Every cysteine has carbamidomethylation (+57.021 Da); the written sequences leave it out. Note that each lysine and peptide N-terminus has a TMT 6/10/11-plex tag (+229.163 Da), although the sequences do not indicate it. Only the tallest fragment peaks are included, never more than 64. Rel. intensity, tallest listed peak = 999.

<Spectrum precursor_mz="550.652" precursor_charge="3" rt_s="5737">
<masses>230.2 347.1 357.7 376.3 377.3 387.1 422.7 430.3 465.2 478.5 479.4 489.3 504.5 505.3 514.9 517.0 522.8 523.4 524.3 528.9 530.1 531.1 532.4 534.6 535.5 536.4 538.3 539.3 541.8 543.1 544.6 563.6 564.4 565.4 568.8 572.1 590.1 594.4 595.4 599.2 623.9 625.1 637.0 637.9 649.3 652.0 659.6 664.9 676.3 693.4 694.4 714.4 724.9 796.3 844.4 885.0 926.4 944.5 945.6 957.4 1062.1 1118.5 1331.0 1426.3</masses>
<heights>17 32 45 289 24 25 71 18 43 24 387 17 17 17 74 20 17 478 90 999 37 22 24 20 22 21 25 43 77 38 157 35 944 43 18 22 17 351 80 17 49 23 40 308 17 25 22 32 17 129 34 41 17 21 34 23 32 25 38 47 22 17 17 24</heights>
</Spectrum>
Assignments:
m/z 376.3: y1
m/z 523.4: y2
m/z 594.4: y3
m/z 693.4: y4
m/z 541.8: y7^2
m/z 844.4: b5
m/z 422.7: b5^2
m/z 957.4: b6
m/z 479.4: b6^2
m/z 528.9: b7^2
m/z 564.4: b8^2
m/z 637.9: b9^2
m/z 544.6: prec-H2O^3
m/z 377.3: y1 isotope
m/z 524.3: y2 isotope
m/z 595.4: y3 isotope
m/z 694.4: y4 isotope
Candidate peptides:
#1 HSDQFLVAFK, 0.99
Chemical formula: C72[13C]8H122N16[15N]2O19
Calculated mass: 1648.9343 Da
Observed mass: 1648.934 Da
Peptide ends: one end was not made by the enzyme
Order not fixed by the main ion series: H1-D3, Q4-F5

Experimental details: Sample: Homo sapiens. Proteins were cut into peptides with trypsin. Fragmentation was carried out by CID, with Orbitrap Fusion as the instrument. Expect fragment mass errors of up to 0.5 m/z.